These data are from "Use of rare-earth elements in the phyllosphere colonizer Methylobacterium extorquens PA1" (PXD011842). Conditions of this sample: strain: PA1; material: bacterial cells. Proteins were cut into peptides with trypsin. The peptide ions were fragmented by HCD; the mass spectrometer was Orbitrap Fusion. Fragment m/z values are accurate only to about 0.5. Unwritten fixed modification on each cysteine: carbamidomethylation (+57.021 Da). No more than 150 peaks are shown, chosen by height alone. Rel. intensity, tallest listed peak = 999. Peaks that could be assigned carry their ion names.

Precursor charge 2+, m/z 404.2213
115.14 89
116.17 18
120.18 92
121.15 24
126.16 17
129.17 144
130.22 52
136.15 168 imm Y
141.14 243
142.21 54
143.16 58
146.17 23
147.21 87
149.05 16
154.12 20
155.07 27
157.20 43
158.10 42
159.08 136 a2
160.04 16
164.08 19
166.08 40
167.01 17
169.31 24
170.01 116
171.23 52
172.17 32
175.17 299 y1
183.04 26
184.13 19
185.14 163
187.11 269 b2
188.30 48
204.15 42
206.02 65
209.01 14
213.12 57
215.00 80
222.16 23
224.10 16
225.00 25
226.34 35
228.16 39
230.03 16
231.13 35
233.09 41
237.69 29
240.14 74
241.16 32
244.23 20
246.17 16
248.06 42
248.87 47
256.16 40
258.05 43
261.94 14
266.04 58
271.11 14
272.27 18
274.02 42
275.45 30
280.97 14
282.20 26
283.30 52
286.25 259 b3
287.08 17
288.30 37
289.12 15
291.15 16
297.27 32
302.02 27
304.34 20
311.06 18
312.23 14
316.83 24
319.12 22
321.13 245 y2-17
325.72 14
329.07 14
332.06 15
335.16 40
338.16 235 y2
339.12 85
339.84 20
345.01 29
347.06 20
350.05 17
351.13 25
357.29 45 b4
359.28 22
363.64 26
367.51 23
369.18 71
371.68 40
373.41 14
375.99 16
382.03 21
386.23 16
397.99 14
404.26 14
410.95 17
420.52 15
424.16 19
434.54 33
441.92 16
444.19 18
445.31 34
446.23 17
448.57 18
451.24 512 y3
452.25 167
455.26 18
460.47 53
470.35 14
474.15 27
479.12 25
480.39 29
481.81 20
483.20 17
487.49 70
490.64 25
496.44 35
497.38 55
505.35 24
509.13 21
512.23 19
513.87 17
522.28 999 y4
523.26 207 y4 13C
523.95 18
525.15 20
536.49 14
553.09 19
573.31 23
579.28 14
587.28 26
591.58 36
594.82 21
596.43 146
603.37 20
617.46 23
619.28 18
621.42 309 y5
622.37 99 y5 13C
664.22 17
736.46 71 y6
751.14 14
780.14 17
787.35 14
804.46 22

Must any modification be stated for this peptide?
No, there is none to report.

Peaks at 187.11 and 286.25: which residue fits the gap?
The gap equals 99.14 and corresponds to valine (V), which has a residue mass of 99.07.

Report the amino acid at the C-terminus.
Arginine (R).

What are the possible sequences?
1. ADVAIYR (0.98)

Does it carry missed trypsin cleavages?
No missed cleavages.

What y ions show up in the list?
y1, y2, y3, y4, y5 and y6.